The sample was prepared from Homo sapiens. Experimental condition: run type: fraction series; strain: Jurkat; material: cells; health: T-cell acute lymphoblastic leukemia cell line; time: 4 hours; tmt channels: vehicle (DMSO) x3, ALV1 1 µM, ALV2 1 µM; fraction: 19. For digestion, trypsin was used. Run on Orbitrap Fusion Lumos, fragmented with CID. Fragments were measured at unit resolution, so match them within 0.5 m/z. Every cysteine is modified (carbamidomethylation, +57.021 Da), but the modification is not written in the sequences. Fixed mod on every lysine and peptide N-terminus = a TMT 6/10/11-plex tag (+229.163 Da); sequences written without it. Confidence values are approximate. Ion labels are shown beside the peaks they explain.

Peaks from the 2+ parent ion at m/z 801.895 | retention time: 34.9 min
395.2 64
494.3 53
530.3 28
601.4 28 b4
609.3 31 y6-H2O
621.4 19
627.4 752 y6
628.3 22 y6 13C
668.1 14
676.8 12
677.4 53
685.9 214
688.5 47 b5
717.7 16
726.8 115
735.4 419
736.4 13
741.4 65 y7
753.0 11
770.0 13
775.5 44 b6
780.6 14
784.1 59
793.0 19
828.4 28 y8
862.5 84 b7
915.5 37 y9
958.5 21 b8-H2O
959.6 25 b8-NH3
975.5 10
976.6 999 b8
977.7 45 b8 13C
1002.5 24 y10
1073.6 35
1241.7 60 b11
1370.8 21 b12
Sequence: VNSASSSNPPAEVD, 99%
Formula: C63[13C]4H108N17[15N]O27 | Theoretical neutral mass: 1601.7736 Da | Matched intensity: 66% | Protein match: Polymerase delta-interacting protein 3 (POLDIP3, Q9BY77) | Species: Homo sapiens | Measured neutral mass: 1601.775 Da